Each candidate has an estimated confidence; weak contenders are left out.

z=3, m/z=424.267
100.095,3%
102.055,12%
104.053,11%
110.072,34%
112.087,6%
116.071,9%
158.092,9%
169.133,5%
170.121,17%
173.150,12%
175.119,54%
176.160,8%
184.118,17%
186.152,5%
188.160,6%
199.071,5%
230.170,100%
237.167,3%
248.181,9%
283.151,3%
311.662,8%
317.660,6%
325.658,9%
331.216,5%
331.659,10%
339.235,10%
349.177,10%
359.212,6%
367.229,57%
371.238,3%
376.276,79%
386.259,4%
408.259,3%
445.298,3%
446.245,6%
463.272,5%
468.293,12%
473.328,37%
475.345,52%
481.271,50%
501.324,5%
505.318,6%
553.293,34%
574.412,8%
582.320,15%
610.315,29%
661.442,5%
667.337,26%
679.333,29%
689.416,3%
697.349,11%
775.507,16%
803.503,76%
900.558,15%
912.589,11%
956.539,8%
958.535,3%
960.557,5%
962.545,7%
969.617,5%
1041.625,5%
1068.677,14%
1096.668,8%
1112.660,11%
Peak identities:
Imm-E 102.06
Imm-R-NH3 112.09
y1-NH3 158.09
y1 175.12
cleaved tag 230.17
a1 331.22
b1 359.21
y3 371.24
b2 446.25
y4 468.29
a3 775.51
b3 803.50
b4 900.56
y6 912.59
a6 1068.68
b6 1096.67
Likeliest peptide: (+229.16)-ESK(+229.16)PPVR (highly likely)
Theoretical neutral mass: 1269.7811 Da
Bond coverage: 5 of 6
Precursor neutral mass: 1269.779 Da

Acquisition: The sample under study is from Homo sapiens. Experimental condition: material: secretome (cell culture supernatant). The proteins were cleaved with trypsin. The mass spectrometer was Q Exactive.